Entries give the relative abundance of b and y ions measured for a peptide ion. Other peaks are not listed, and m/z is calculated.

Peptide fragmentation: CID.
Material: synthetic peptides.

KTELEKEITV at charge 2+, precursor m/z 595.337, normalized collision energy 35
picco 219.13: 0.46 "y2"
picco 230.15: 0.10 "b2"
picco 295.18: 0.01 "y5++"
picco 301.16: 0.01 "b5++"
picco 332.22: 0.06 "y3"
picco 359.19: 0.15 "b3"
picco 365.21: 0.02 "b6++"
picco 429.73: 0.07 "b7++"
picco 461.26: 0.05 "y4"
picco 472.28: 0.85 "b4"
picco 480.77: 0.16 "y8++"
picco 486.27: 0.44 "b8++"
picco 531.29: 0.06 "y9++"
picco 536.80: 0.84 "b9++"
picco 589.36: 0.09 "y5"
picco 601.32: 0.49 "b5"
picco 718.40: 0.25 "y6"
picco 729.41: 0.26 "b6"
picco 831.48: 0.28 "y7"
picco 858.46: 0.21 "b7"
picco 960.52: 0.36 "y8"
picco 971.54: 1.00 "b8"
picco 1061.57: 0.78 "y9"
picco 1072.59: 0.06 "b9"

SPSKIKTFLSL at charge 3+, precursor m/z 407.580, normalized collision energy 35
picco 132.10: 0.08 "y1"
picco 185.09: 0.03 "b2"
picco 200.61: 0.01 "b4++"
picco 219.13: 0.10 "y2"
picco 257.16: 0.01 "b5++"
picco 272.12: 0.01 "b3"
picco 321.20: 0.01 "b6++"
picco 332.22: 0.01 "y3"
picco 354.72: 0.06 "y6++"
picco 371.73: 0.01 "b7++"
picco 400.22: 0.01 "b4"
picco 411.26: 0.01 "y7++"
picco 445.26: 0.02 "b8++"
picco 475.31: 0.01 "y8++"
picco 501.80: 0.30 "b9++"
picco 513.30: 0.02 "b5"
picco 518.82: 0.05 "y9++"
picco 545.32: 1.00 "b10++"
picco 567.35: 0.03 "y10++"
picco 580.33: 0.01 "y5"
picco 641.40: 0.01 "b6"
picco 708.43: 0.01 "y6"
picco 742.45: 0.01 "b7"
picco 821.51: 0.01 "y7"
picco 889.51: 0.01 "b8"
picco 1002.60: 0.01 "b9"

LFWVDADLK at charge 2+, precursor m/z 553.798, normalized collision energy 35
picco 260.20: 0.06 "y2"
picco 261.16: 0.23 "b2"
picco 375.22: 0.02 "y3"
picco 423.72: 0.07 "y7++"
picco 446.26: 0.30 "y4"
picco 447.24: 0.13 "b3"
picco 497.26: 0.03 "y8++"
picco 546.31: 0.04 "b4"
picco 561.29: 0.12 "y5"
picco 660.36: 0.24 "y6"
picco 661.33: 0.08 "b5"
picco 732.37: 0.01 "b6"
picco 846.44: 1.00 "y7"
picco 847.40: 0.40 "b7"
picco 960.48: 0.01 "b8"
picco 993.50: 0.03 "y8"

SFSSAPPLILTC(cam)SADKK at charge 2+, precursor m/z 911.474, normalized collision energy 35
picco 275.21: 0.03 "y2"
picco 322.14: 0.01 "b3"
picco 390.23: 0.01 "y3"
picco 409.17: 0.01 "b4"
picco 461.27: 0.01 "y4"
picco 480.21: 0.03 "b5"
picco 518.28: 0.01 "y9++"
picco 548.30: 0.01 "y5"
picco 577.26: 0.01 "b6"
picco 623.35: 0.03 "y11++"
picco 671.87: 1.00 "y12++"
picco 674.31: 0.01 "b7"
picco 707.39: 0.08 "y13++"
picco 708.33: 0.04 "y6"
picco 750.91: 0.06 "y14++"
picco 787.40: 0.04 "b8"
picco 794.42: 0.18 "y15++"
picco 809.38: 0.10 "y7"
picco 838.42: 0.02 "b16++"
picco 900.48: 0.04 "b9"
picco 922.47: 0.13 "y8"
picco 1013.57: 0.03 "b10"
picco 1035.55: 0.07 "y9"
picco 1114.61: 0.01 "b11"
picco 1148.63: 0.02 "y10"
picco 1245.69: 0.13 "y11"
picco 1274.64: 0.01 "b12"
picco 1342.74: 0.97 "y12"
picco 1361.68: 0.01 "b13"
picco 1413.78: 0.04 "y13"
picco 1432.71: 0.01 "b14"
picco 1500.81: 0.02 "y14"
picco 1547.74: 0.05 "b15"
picco 1587.84: 0.01 "y15"
picco 1675.84: 0.01 "b16"

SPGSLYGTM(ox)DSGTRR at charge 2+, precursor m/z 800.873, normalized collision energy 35
picco 242.11: 0.01 "b3"
picco 329.15: 0.02 "b4"
picco 331.22: 0.02 "y2"
picco 419.70: 0.01 "y7++"
picco 432.27: 0.01 "y3"
picco 442.23: 0.03 "b5"
picco 470.22: 0.02 "y8++"
picco 489.29: 0.02 "y4"
picco 576.32: 1.00 "y5"
picco 580.26: 0.03 "y10++"
picco 605.29: 0.09 "b6"
picco 636.80: 0.05 "y11++"
picco 662.31: 0.05 "b7"
picco 680.32: 0.13 "y12++"
picco 691.35: 0.06 "y6"
picco 708.83: 0.91 "y13++"
picco 757.36: 0.16 "y14++"
picco 763.36: 0.11 "b8"
picco 910.40: 0.03 "b9"
picco 939.43: 0.02 "y8"
picco 996.45: 0.03 "y9"
picco 1025.42: 0.59 "b10"
picco 1112.46: 0.03 "b11"
picco 1159.52: 0.03 "y10"
picco 1169.48: 0.01 "b12"
picco 1270.53: 0.01 "b13"
picco 1272.60: 0.01 "y11"
picco 1359.63: 0.01 "y12"
picco 1416.65: 0.01 "y13"
picco 1426.63: 0.09 "b14"
picco 1513.71: 0.01 "y14"

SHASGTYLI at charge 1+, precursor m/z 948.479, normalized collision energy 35
picco 296.14: 0.02 "b3"
picco 383.17: 0.03 "b4"
picco 408.25: 0.01 "y3"
picco 440.19: 0.02 "b5"
picco 509.30: 0.01 "y4"
picco 541.24: 0.11 "b6"
picco 566.32: 0.01 "y5"
picco 653.35: 0.04 "y6"
picco 704.30: 0.40 "b7"
picco 724.39: 0.07 "y7"
picco 817.38: 1.00 "b8"
picco 861.45: 0.01 "y8"

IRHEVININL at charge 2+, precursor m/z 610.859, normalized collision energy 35
picco 246.14: 0.09 "y2"
picco 270.19: 0.02 "b2"
picco 318.18: 0.01 "b5++"
picco 359.23: 0.03 "y3"
picco 374.73: 0.01 "b6++"
picco 407.25: 0.01 "b3"
picco 431.75: 0.18 "b7++"
picco 473.27: 0.05 "y4"
picco 476.27: 0.01 "y8++"
picco 488.29: 0.20 "b8++"
picco 536.29: 0.09 "b4"
picco 545.31: 1.00 "b9++"
picco 554.32: 0.05 "y9++"
picco 586.36: 0.06 "y5"
picco 635.36: 0.12 "b5"
picco 685.42: 0.01 "y6"
picco 748.45: 0.21 "b6"
picco 814.47: 0.01 "y7"
picco 862.49: 0.09 "b7"
picco 951.53: 0.03 "y8"
picco 975.57: 0.21 "b8"
picco 1089.62: 0.01 "b9"
picco 1107.63: 0.01 "y9"

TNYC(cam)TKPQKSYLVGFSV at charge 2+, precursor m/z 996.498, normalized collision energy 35
picco 352.19: 0.03 "y3"
picco 379.16: 0.15 "b3"
picco 409.21: 0.02 "y4"
picco 497.23: 0.03 "b8++"
picco 500.28: 0.03 "y9++"
picco 508.28: 0.11 "y5"
picco 539.19: 0.10 "b4"
picco 561.27: 0.03 "b9++"
picco 564.31: 0.02 "y10++"
picco 621.36: 0.07 "y6"
picco 640.24: 0.15 "b5"
picco 686.32: 0.06 "b11++"
picco 727.41: 0.04 "y13++"
picco 742.86: 0.09 "b12++"
picco 768.33: 0.21 "b6"
picco 784.42: 0.12 "y7"
picco 792.40: 0.83 "b13++"
picco 807.42: 0.14 "y14++"
picco 820.91: 0.17 "b14++"
picco 865.39: 0.17 "b7"
picco 871.46: 0.16 "y8"
picco 888.95: 0.19 "y15++"
picco 894.44: 0.87 "b15++"
picco 937.96: 0.62 "b16++"
picco 999.55: 0.02 "y9"
picco 1121.54: 0.24 "b9"
picco 1127.61: 0.01 "y10"
picco 1208.57: 0.06 "b10"
picco 1224.66: 1.00 "y11"
picco 1352.76: 0.15 "y12"
picco 1371.64: 0.18 "b11"
picco 1453.80: 0.09 "y13"
picco 1484.72: 0.51 "b12"
picco 1583.79: 0.27 "b13"
picco 1613.84: 0.04 "y14"
picco 1640.81: 0.04 "b14"
picco 1776.90: 0.01 "y15"
picco 1787.88: 0.01 "b15"

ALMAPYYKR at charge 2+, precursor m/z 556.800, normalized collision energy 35
picco 175.12: 0.03 "y1"
picco 185.13: 0.07 "b2"
picco 303.21: 0.02 "y2"
picco 315.17: 0.04 "y4++"
picco 316.17: 0.23 "b3"
picco 363.70: 0.24 "y5++"
picco 387.21: 0.11 "b4"
picco 399.22: 0.17 "y6++"
picco 464.74: 0.64 "y7++"
picco 466.28: 0.05 "y3"
picco 469.74: 0.01 "b8++"
picco 484.26: 0.02 "b5"
picco 521.28: 0.15 "y8++"
picco 629.34: 0.04 "y4"
picco 647.32: 0.01 "b6"
picco 726.39: 1.00 "y5"
picco 797.43: 0.35 "y6"
picco 810.39: 0.02 "b7"
picco 928.47: 0.26 "y7"
picco 938.48: 0.02 "b8"
picco 1041.56: 0.01 "y8"

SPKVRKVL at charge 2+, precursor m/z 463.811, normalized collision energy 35
picco 132.10: 0.01 "y1"
picco 185.09: 0.07 "b2"
picco 231.17: 0.03 "y2"
picco 284.68: 0.01 "b5++"
picco 307.72: 0.01 "y5++"
picco 313.19: 0.03 "b3"
picco 348.73: 0.18 "b6++"
picco 359.27: 0.03 "y3"
picco 371.77: 1.00 "y6++"
picco 398.26: 0.83 "b7++"
picco 412.26: 0.05 "b4"
picco 420.29: 0.30 "y7++"
picco 515.37: 0.12 "y4"
picco 568.36: 0.03 "b5"
picco 614.43: 0.28 "y5"
picco 696.45: 0.06 "b6"
picco 742.53: 0.16 "y6"
picco 795.52: 0.02 "b7"
picco 839.58: 0.01 "y7"